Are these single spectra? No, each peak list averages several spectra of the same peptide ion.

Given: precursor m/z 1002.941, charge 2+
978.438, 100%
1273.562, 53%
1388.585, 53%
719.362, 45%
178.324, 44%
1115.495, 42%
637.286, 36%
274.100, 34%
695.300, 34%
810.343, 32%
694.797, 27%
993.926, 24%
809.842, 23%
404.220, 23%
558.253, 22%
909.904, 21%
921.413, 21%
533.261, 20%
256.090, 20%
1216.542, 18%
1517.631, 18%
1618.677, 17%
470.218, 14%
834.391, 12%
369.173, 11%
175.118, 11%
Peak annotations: 175.118: y1, 404.220: y4, 533.261: y5, 719.362: y7, 834.391: y8, 921.413: y9, 978.438: y10, 1115.495: y11, 558.253: y11²⁺, 1216.542: y12, 1273.562: y13, 637.286: y13²⁺, 1388.585: y14, 694.797: y14²⁺, 1517.631: y15, 1618.677: y16, 809.842: y16²⁺, 909.904: y18²⁺, 274.100: b3, 256.090: b3-H2O, 369.173: b4-H2O, 470.218: b5-H2O, 993.926: prec-H2O²⁺, 695.300: y14²⁺+i, 810.343: y16²⁺+i
Peptide: ADSLTEN[Deamidated]GTHGSDSVESAAR (confident)
Mods: deamidation on N7; Elemental formula: C78H125N25O37; Theoretical neutral mass: 2003.8668 Da; Share of listed intensity explained: 94%; From protein: Nucleoside diphosphate kinase (ndk, P0A763); Location: 108-127; Organism: Escherichia coli; Residues the ladder does not order: A1-D2, S14-V15, S17-A19

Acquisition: Sample origin: Escherichia coli. For these spectra the fragmentation method was HCD.